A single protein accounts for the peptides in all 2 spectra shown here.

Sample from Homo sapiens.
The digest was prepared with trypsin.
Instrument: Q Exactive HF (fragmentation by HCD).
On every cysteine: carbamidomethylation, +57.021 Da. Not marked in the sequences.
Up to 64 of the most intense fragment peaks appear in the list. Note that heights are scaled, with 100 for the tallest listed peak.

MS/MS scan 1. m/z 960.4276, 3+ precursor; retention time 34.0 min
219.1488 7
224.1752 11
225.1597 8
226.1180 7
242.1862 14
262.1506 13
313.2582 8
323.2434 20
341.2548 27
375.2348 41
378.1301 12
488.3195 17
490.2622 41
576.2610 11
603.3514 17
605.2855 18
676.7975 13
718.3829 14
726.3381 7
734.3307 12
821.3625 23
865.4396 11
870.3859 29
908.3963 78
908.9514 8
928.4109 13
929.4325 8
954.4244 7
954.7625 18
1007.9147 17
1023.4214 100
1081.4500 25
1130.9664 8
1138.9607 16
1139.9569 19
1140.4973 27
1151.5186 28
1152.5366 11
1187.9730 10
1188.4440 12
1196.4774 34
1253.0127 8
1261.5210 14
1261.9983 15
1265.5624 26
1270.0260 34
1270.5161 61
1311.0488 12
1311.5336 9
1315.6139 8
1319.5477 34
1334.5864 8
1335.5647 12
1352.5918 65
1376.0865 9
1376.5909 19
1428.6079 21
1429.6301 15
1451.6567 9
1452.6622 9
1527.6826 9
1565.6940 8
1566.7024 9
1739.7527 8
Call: KLVFDDFCDSSNVSNKDSSEDDISR (confident)
Assignments:
224.1752 b2-H2O
225.1597 b2-NH3
242.1862 b2
262.1506 y2
313.2582 a3
323.2434 b3-H2O
341.2548 b3
375.2348 y3
378.1301 FDD internal
488.3195 b4
490.2622 y4
576.2610 y10(2+)
603.3514 b5
605.2855 y5
676.7975 y12(2+)
718.3829 b6
726.3381 y13(2+)
734.3307 y6
821.3625 y7
865.4396 b7
870.3859 y16(2+)
908.3963 y8
954.4244 precursor-H2O(3+)
954.7625 precursor-H2O(3+) iso1
1007.9147 y18(2+)
1023.4214 y9
1081.4500 y19(2+)
1138.9607 y20(2+)
1140.4973 b9
1151.5186 y10
1187.9730 y21-NH3(2+)
1196.4774 y21(2+)
1253.0127 b22(2+)
1265.5624 y11
1319.5477 y23(2+)
1334.5864 y12-H2O
1335.5647 y12-NH3
1352.5918 y12
1376.0865 y24(2+)
1376.5909 y24(2+) iso1
1428.6079 b12
1451.6567 y13
1452.6622 y13 iso1
1527.6826 b13
1565.6940 y14
1566.7024 y14 iso1
1739.7527 y16

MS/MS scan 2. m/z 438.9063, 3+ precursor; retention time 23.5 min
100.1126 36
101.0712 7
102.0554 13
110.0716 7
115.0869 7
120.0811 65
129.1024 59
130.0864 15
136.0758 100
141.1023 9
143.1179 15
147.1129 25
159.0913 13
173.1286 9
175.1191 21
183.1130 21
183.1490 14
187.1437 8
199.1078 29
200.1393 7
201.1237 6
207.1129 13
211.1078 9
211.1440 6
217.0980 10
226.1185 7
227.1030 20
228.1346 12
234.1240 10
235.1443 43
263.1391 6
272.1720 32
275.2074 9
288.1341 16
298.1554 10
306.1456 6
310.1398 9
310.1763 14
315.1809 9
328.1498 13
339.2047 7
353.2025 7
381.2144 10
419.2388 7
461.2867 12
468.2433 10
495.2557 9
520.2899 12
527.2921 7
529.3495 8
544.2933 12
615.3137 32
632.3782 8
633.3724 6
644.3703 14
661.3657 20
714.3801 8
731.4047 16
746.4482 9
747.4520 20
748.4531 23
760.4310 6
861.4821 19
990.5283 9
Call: INPETVAEWKK (confident)
Assignments:
102.0554 Imm-E
129.1024 y1-H2O
130.0864 y1-NH3
147.1129 y1
159.0913 Imm-W
200.1393 a2
211.1078 b2-NH3
228.1346 b2
275.2074 y2
461.2867 y3
544.2933 y9(2+)
661.3657 y5
760.4310 y6
861.4821 y7
990.5283 y8

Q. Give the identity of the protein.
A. ORC ubiquitin ligase 1 (OBI1, Q5W0B1).

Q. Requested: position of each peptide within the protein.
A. INPETVAEWKK (152-162), KLVFDDFCDSSNVSNKDSSEDDISR (425-449).

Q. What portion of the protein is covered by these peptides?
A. 36 of 726 amino acid residues (5%).